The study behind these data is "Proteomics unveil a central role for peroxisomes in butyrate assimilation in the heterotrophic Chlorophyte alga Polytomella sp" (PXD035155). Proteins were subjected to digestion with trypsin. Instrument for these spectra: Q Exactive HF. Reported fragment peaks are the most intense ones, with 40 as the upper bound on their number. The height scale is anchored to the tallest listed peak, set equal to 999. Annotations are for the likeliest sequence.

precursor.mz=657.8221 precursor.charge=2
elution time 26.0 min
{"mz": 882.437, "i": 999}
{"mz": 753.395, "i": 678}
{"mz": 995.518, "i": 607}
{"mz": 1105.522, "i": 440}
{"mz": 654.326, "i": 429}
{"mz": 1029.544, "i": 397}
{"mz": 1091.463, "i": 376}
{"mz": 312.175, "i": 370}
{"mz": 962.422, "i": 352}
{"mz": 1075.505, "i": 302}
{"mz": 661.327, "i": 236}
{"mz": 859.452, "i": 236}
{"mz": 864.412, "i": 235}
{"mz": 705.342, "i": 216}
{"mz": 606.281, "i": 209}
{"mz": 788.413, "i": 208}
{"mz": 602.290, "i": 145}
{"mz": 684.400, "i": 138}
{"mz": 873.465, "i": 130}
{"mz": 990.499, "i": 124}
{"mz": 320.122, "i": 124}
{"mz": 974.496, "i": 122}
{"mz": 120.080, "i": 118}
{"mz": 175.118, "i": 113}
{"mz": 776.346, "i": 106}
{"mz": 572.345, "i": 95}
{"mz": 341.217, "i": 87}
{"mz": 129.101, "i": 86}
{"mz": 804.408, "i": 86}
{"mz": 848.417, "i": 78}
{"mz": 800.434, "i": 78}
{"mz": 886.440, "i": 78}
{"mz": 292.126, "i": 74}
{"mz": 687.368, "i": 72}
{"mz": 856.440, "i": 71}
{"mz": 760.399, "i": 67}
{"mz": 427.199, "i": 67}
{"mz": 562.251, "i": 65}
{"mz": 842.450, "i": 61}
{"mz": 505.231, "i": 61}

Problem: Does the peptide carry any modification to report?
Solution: Yes. Modification(s): deamidation on N1.

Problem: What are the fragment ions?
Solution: 120.080 F immonium; 175.118 y(1)+; 292.126 a(3)+; 312.175 y(2)+; 320.122 b(3)+; 427.199 y(3)+; 562.251 b(5)+; 654.326 y(5)+; 753.395 y(6)+; 882.437 y(7)+; 995.518 y(8)+

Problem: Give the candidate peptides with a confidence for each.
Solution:
* N[Deamidated]GFLEVQVDHR	probable, 95%

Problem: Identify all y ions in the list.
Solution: y1, y2, y3, y5, y6, y7 and y8.

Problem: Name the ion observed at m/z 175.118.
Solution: It is y(1)+ at m/z 175.118: the last residue (R), charge 1+.

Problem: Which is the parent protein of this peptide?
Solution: PCI domain-containing protein (PPAR00522_LOCUS13665, A0A7S0YIT4, Polytomella parva), residues 517 to 527 (other genes whose proteins hold it: 1).